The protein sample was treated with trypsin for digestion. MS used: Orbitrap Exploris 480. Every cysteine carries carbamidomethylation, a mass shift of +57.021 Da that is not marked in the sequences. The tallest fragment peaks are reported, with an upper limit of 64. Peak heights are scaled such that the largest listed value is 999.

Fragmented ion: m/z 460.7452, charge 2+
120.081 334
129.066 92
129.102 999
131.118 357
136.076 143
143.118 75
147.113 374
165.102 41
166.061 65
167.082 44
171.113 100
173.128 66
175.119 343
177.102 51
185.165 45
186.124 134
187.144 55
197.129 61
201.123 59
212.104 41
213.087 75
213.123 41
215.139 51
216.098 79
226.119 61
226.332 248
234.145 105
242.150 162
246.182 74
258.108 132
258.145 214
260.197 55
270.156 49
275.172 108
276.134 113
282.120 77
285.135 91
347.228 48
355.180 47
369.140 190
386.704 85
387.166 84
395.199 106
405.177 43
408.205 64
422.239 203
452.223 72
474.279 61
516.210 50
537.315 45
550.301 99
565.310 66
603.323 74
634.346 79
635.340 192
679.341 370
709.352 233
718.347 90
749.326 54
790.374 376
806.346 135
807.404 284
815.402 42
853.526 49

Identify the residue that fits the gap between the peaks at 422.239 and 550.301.
They sit 128.062 apart, and that matches glutamine (Q) (residue mass 128.059).

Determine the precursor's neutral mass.
With 1.00728 as the proton mass, (m/z − 1.00728) × 2 = 919.476 Da.

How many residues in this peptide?
Residue count: 7.

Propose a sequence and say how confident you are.
IQEQFQK
How sure: 0.99

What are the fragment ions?
120.081 F immonium; 129.102 y(1)-H2O; 147.113 y(1); 242.150 b(2); 258.145 y(2)-NH3; 275.172 y(2); 387.166 int EQF-H2O; 395.199 y(6)-H2O++; 405.177 int EQF; 422.239 y(3); 550.301 y(4); 679.341 y(5); 790.374 y(6)-NH3; 807.404 y(6)